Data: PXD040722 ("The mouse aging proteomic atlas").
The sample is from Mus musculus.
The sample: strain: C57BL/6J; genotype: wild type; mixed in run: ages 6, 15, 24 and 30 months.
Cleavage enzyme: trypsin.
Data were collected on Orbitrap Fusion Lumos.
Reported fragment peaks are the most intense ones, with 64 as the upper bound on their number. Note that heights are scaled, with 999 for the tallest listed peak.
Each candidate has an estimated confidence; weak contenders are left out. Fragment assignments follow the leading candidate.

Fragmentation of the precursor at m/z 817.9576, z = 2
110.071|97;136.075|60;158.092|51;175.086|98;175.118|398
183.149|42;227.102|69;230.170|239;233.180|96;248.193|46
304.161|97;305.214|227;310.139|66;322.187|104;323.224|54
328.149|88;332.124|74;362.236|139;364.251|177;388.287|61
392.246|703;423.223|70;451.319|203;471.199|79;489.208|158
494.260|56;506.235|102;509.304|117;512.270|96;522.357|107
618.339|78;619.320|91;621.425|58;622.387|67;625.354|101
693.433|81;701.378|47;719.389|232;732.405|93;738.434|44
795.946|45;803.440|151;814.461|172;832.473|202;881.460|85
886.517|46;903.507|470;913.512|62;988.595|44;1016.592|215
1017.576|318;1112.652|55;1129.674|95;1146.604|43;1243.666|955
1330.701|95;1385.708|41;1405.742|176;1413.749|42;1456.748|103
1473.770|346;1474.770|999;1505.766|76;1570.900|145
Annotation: 158.092 -> y1-NH3+ | 175.118 -> y1+ | 227.102 -> int(PE) | 304.161 -> y2+ | 305.214 -> intact tag | 310.139 -> int(PET-H2O) | 328.149 -> int(PET) | 332.124 -> int(W(ox)E) | 364.251 -> a1+ | 392.246 -> b1+ | 489.208 -> y3-NH3+ | 506.235 -> y3+ | 512.270 -> int(PETIA) | 618.339 -> b3+ | 619.320 -> y4+ | 625.354 -> int(PETIAL) | 701.378 -> b4-H2O+ | 719.389 -> b4+ | 732.405 -> y5+ | 803.440 -> y6+ | 814.461 -> b5-H2O+ | 832.473 -> b5+ | 903.507 -> b6+ | 988.595 -> a7+ | 1016.592 -> b7+ | 1017.576 -> y8+ | 1129.674 -> b8+ | 1146.604 -> y9+ | 1243.666 -> y10+
Proposed peptide: (tmtpro)-SPETIALIW(ox)ER
Probability: 0.90
Modifications: a TMTpro tag on the N-terminus and oxidation on W9; Molecular formula: C68[13C]7H120N16[15N]2O22; Monoisotopic mass: 1633.9000 Da; Mass error: +0.4 ppm; Bond coverage: 10 of 10; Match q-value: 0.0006; From protein: Acetyl-coenzyme A synthetase 2-like, mitochondrial (Acss1, Q99NB1); Protein positions: 115-125; Organism: Mus musculus